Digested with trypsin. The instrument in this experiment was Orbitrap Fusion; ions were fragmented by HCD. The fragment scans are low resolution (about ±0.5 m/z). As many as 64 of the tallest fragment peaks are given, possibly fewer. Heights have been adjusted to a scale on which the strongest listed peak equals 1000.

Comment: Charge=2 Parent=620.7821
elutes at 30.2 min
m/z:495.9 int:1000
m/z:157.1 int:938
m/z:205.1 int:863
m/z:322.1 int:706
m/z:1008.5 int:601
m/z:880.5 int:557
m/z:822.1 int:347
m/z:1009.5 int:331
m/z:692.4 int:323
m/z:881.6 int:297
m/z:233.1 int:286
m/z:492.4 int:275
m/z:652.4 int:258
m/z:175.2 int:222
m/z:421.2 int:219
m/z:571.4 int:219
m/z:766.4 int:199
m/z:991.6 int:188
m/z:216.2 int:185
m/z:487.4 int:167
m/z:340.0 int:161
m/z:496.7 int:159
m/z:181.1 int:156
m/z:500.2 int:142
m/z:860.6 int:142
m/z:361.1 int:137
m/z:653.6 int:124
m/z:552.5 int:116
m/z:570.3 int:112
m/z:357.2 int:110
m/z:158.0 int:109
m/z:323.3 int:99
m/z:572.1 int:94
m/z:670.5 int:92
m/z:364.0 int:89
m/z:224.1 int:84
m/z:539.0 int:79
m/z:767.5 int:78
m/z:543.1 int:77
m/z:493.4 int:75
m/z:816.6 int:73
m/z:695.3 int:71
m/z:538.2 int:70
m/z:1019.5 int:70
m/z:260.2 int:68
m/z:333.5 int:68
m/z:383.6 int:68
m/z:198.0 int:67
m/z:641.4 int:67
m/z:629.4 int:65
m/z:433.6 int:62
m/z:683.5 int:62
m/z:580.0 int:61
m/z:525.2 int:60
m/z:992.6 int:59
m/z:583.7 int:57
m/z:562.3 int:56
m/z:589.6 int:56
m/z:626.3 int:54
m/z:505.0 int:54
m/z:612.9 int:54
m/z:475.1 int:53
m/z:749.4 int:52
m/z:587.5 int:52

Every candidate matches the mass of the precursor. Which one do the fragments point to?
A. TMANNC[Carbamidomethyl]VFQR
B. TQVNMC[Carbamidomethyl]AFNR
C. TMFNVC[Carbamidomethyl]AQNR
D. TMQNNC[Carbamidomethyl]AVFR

Pick D, TMQNNC[Carbamidomethyl]AVFR.

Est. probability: 99%
Matched peaks:
y1 +R 175.2
y2 +F 322.1
y3 +V 421.2
y4 +A 492.4
y5 +C[Carbamidomethyl] 652.4
y6 +N 766.4
y7 +N 880.5
y8 +Q 1008.5
y8^2 505.0
y9^2 +M 570.3
b2 +TM 233.1
b3 +Q 361.1
y1-H2O 157.1
b5-H2O 571.4
a2 205.1
y4 iso1 493.4
y5 iso1 653.6
y6 iso1 767.5
y7 iso1 881.6
y8 iso1 1009.5